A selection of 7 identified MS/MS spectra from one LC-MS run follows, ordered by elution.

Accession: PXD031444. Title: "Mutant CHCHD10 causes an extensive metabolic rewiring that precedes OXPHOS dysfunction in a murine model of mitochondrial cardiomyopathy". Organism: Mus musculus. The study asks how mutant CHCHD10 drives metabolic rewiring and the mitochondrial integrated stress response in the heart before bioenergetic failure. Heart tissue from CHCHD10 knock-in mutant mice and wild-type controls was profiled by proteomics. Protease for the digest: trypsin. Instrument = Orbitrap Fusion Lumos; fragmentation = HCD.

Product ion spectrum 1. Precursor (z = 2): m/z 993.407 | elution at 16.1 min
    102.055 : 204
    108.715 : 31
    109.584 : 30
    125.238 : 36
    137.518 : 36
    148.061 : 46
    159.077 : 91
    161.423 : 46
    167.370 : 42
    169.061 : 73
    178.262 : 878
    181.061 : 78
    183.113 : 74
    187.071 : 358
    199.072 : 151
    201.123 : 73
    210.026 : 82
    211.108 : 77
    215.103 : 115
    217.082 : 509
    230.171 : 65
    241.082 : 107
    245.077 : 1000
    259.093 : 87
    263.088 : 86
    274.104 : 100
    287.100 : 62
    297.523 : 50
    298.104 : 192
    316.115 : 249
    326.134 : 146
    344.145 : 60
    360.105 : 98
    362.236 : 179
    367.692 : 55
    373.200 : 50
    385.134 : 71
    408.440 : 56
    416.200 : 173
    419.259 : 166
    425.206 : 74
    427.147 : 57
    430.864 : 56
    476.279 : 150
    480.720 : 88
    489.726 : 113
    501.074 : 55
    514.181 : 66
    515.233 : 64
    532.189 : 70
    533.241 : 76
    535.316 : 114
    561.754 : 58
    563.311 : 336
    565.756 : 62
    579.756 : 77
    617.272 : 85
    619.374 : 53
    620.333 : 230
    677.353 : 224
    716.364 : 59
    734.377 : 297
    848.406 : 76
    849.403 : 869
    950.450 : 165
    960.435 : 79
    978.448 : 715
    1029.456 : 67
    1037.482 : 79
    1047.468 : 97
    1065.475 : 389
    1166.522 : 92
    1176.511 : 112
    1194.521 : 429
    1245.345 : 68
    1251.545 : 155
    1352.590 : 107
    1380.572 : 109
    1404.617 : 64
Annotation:
  263.088 y2 +ED
  362.236 b1 +(tmtpro)-G
  419.259 b2 +G
  476.279 b3 +G
  563.311 b4 +S
  620.333 b5 +G
  677.353 b6 +G
  734.377 b7 +G
  849.403 b8 +D
  978.448 b9 +E
  1065.475 b10 +S
  1194.521 b11 +E
  1251.545 b12 +G
  245.077 y2-H2O
  360.105 y3-H2O
  716.364 b7-H2O
  960.435 b9-H2O
  1047.468 b10-H2O
  1176.511 b11-H2O
  535.316 a4
  950.450 a9
  1037.482 a10
  1166.522 a11
  159.077 internal-EG-CO
  169.061 internal-EG-H2O
  187.071 internal-EG
  199.072 internal-ES-H2O
  215.103 internal-VD
  217.082 internal-ES
  241.082 internal-EE-H2O
  259.093 internal-EE
  274.104 internal-SEG
  287.100 internal-GGGD
  298.104 internal-EGE-H2O
  316.115 internal-EGE
  326.134 internal-EVD-H2O
  344.145 internal-EVD
  102.055 imm. E
Assignment: (tmtpro)-GGGSGGGDESEGEEVDED
Reliability: very high
Bonds covered: 13 of 17
Protein's organism: Mus musculus
Order not fixed by the main ion series: E13-D16, E17-D18

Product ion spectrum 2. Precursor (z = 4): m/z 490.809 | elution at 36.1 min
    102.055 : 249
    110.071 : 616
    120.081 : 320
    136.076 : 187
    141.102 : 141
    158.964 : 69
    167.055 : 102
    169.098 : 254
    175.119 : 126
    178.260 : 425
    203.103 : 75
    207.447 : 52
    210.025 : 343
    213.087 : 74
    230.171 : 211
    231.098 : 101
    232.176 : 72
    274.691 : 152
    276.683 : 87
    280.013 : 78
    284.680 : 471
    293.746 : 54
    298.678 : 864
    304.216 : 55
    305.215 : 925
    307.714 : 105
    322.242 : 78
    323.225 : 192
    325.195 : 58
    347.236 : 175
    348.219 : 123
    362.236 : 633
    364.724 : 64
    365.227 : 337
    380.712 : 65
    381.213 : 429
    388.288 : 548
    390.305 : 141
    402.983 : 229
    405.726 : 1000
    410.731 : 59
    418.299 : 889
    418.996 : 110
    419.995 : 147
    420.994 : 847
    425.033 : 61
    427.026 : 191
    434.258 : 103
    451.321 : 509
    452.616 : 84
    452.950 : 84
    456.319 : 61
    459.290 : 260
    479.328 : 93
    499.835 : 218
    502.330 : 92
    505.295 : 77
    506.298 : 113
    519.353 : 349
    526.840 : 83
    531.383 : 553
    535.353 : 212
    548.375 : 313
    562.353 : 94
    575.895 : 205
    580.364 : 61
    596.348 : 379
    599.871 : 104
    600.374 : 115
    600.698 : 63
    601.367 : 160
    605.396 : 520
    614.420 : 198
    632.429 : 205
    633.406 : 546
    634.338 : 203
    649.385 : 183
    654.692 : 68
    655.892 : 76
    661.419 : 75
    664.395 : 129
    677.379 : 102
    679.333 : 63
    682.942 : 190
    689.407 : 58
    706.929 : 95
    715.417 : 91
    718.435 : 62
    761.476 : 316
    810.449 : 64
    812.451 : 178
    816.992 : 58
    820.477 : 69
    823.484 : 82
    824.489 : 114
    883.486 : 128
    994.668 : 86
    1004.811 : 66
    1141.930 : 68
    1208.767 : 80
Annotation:
  451.321 y1 +K(tmtpro)
  548.375 y2 +P
  274.691 y2 2+
  605.396 y3 +G
  519.353 y4 2+ +K(tmtpro)
  575.895 y5 2+ +L
  633.406 y6 2+ +D
  682.942 y7 2+ +V
  362.236 b1 +(tmtpro)-G
  459.290 b2 +P
  596.348 b3 +H
  298.678 b3 2+
  810.449 b5 +VD
  405.726 b5 2+
  452.616 b7 3+ +LK(tmtpro)
  706.929 b8 2+ +G
  661.419 internal-DLK(tmtpro)
  110.071 imm. H
  305.215 tag ion
  452.950 b7 3+ M+1
Assignment: (tmtpro)-GPHVDLK(tmtpro)GPK(tmtpro)
Reliability: very high
Bonds covered: 9 of 9
Protein's organism: Mus musculus
Order not fixed by the main ion series: none

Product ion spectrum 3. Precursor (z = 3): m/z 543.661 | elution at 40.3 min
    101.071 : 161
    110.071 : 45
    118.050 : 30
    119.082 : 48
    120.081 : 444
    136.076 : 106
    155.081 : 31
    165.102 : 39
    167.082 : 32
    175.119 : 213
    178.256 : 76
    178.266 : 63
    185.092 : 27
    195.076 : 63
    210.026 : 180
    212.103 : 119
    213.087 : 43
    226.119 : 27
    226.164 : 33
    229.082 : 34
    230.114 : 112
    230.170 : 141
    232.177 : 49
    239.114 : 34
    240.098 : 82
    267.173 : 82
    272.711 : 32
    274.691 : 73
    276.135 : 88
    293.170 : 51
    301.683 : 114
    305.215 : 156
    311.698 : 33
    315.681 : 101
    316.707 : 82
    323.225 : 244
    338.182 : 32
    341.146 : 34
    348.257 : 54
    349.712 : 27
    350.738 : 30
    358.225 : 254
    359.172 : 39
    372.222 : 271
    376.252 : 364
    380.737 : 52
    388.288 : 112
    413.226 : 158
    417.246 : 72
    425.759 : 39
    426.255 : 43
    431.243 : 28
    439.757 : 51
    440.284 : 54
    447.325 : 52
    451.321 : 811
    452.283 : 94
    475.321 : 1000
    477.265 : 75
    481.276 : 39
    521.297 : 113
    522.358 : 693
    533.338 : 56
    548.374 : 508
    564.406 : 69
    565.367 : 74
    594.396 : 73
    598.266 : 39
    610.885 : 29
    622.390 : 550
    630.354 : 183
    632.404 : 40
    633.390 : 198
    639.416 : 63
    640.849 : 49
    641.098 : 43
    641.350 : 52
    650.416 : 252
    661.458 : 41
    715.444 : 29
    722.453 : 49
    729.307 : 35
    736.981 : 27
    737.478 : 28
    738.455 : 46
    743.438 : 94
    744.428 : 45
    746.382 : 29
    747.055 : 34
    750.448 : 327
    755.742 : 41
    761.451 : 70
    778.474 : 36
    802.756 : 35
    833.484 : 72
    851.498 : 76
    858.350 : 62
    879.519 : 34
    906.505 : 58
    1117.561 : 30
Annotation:
  451.321 y1 +K(tmtpro)
  226.164 y1 2+
  522.358 y2 +A
  650.416 y3 +Q
  778.474 y4 +Q
  879.519 y5 +T
  376.252 b1 +(tmtpro)-A
  475.321 b2 +V
  622.390 b3 +F
  750.448 b4 +Q
  851.498 b5 +T
  632.404 y3-H2O
  633.390 y3-NH3
  761.451 y4-NH3
  833.484 b5-H2O
  348.257 a1
  447.325 a2
  594.396 a3
  722.453 a4
  212.103 internal-QT-H2O
  230.114 internal-QT
  276.135 internal-FQ
  101.071 imm. Q
  120.081 imm. F
  305.215 tag ion
Assignment: (tmtpro)-AVFQTQQAK(tmtpro)
Reliability: very high
Bonds covered: 8 of 8
Protein's organism: Mus musculus
Order not fixed by the main ion series: none

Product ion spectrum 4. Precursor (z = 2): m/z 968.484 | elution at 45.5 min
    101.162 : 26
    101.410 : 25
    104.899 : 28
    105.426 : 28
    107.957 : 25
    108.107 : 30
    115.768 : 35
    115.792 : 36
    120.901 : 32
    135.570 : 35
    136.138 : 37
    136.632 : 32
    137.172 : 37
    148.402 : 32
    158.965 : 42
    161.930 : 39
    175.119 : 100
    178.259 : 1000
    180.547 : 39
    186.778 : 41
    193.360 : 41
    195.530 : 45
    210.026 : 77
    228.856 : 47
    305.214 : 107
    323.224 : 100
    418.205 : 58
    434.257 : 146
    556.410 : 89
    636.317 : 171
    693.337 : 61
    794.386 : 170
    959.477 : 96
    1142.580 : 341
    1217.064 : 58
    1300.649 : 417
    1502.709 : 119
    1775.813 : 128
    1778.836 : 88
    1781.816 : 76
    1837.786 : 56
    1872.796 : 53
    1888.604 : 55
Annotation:
  175.119 y1 +R
  418.205 y3 +NE
  1142.580 y11
  1300.649 y13 +GT
  1502.709 y15 +SD
  434.257 b1 +(tmtpro)-E
  636.317 b3 +SD
  693.337 b4 +G
  794.386 b5 +T
  959.477 p-H2O 2+
  305.214 tag ion
Assignment: (tmtpro)-ESDGTPGGLASLENER
Reliability: high
Bonds covered: 6 of 15
Protein's organism: Mus musculus
Order not fixed by the main ion series: S2-D3, P6-E13, N14-E15

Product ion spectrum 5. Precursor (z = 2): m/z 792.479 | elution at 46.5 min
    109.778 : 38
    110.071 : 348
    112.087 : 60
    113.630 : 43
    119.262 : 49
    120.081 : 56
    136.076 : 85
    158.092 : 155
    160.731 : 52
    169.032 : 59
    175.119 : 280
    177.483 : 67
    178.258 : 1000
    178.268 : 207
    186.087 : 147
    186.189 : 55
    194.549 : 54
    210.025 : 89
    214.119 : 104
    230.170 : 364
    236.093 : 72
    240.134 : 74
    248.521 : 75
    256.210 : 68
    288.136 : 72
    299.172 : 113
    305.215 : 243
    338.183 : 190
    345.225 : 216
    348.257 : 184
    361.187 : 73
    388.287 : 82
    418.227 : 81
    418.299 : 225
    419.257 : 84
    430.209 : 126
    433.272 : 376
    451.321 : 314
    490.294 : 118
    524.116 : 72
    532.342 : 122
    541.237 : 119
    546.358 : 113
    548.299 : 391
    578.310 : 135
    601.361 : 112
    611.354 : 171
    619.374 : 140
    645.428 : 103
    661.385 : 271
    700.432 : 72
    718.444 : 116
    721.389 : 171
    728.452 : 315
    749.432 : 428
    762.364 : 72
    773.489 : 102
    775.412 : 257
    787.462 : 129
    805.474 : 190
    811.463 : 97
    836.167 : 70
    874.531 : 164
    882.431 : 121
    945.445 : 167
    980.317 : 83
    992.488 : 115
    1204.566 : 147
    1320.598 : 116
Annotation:
  451.321 y1 +K(tmtpro)
  611.354 y2 +C(cam)
  811.463 y4 +TV
  418.299 b1 +(tmtpro)-L
  546.358 b2 +Q
  645.428 b3 +V
  773.489 b4 +Q
  874.531 b5 +T
  305.215 tag ion
Assignment: (tmtpro)-LQVQTVC(cam)K(tmtpro)
Reliability: high
Bonds covered: 7 of 7
Protein's organism: Mus musculus
Order not fixed by the main ion series: none

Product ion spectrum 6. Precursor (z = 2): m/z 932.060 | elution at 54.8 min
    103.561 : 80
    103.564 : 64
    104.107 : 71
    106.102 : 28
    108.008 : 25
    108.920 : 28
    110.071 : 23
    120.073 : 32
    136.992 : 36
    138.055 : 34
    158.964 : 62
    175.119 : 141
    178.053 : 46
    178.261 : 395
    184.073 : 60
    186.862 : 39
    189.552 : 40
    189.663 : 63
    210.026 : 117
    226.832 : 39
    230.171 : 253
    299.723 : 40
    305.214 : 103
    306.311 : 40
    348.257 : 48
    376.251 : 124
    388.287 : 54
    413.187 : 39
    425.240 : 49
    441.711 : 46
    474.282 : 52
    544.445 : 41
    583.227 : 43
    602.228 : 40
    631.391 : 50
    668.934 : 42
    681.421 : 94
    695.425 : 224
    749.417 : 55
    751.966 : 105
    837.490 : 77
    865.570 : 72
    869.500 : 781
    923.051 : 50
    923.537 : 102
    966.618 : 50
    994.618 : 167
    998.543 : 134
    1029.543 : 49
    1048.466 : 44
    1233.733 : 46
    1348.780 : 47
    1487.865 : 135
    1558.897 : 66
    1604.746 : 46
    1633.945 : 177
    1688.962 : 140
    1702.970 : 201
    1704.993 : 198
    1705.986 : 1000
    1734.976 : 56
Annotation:
  175.119 y1 +R
  474.282 y3 +IW
  869.500 y7
  998.543 y8 +E
  1487.865 y10 +GK(tmtpro)
  376.251 b1 +(tmtpro)-A
  865.570 b3 +GK(tmtpro)
  994.618 b4 +E
  631.391 b7 2+ +PGL
  695.425 b8 2+ +Q
  751.966 b9 2+ +I
  348.257 a1
  966.618 a4
  923.051 p-H2O 2+
  923.537 p-NH3 2+
  305.214 tag ion
Assignment: (tmtpro)-AGK(tmtpro)EPGLQIWR
Reliability: very high
Bonds covered: 7 of 10
Order not fixed by the main ion series: G2-K3, P5-L7

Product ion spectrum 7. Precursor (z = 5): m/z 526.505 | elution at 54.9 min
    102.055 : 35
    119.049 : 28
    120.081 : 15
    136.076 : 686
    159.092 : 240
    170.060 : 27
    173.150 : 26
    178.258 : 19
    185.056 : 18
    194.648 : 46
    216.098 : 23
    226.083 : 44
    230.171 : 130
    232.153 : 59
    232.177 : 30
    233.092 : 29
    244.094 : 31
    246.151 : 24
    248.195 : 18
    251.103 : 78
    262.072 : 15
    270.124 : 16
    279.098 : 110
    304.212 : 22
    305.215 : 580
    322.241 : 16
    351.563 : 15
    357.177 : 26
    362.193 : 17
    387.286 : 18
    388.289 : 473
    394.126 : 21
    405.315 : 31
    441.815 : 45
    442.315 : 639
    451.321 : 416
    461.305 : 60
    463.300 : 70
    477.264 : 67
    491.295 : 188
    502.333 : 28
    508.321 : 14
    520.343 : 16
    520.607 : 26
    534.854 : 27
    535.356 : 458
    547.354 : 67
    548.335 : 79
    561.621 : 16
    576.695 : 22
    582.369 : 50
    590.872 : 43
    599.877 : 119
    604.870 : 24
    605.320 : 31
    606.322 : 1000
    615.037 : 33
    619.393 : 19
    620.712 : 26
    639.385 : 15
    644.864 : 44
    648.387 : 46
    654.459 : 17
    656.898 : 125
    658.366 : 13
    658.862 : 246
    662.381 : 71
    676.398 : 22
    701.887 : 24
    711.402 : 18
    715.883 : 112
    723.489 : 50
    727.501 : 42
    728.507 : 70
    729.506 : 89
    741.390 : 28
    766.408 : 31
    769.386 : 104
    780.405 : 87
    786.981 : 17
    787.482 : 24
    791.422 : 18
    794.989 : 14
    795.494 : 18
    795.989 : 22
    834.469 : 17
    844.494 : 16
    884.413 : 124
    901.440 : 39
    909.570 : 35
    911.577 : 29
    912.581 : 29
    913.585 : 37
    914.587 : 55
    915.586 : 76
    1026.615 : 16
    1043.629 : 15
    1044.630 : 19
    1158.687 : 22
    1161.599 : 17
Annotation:
  451.321 y1 +K(tmtpro)
  442.315 y2 2+ +K(tmtpro)
  535.356 y3 2+ +W
  599.877 y4 2+ +E
  656.898 y5 2+ +N
  582.369 y6 3+ +K(tmtpro)
  620.712 y7 3+ +D
  491.295 b1 +(tmtpro)-W
  606.322 b2 +D
  769.386 b3 +Y
  884.413 b4 +D
  658.862 b5 2+ +K(tmtpro)
  715.883 b6 2+ +N
  780.405 b7 2+ +E
  590.872 y4-H2O 2+
  648.387 y5-NH3 2+
  463.300 a1
  741.390 a3
  216.098 internal-NE-CO
  226.083 internal-NE-H2O
  244.094 internal-NE
  251.103 internal-DY-CO
  279.098 internal-DY
  394.126 internal-DYD
  520.343 internal-DK(tmtpro)-CO
  547.354 internal-K(tmtpro)N
  548.335 internal-DK(tmtpro)
  619.393 internal-WK(tmtpro)
  662.381 internal-DK(tmtpro)N
  676.398 internal-K(tmtpro)NE
  711.402 internal-YDK(tmtpro)
  791.422 internal-DK(tmtpro)NE
  102.055 imm. E
  136.076 imm. Y
  159.092 imm. W
  305.215 tag ion
Assignment: (tmtpro)-WDYDK(tmtpro)NEWK(tmtpro)K(tmtpro)
Reliability: very high
Bonds covered: 9 of 9
Protein's organism: Mus musculus
Order not fixed by the main ion series: none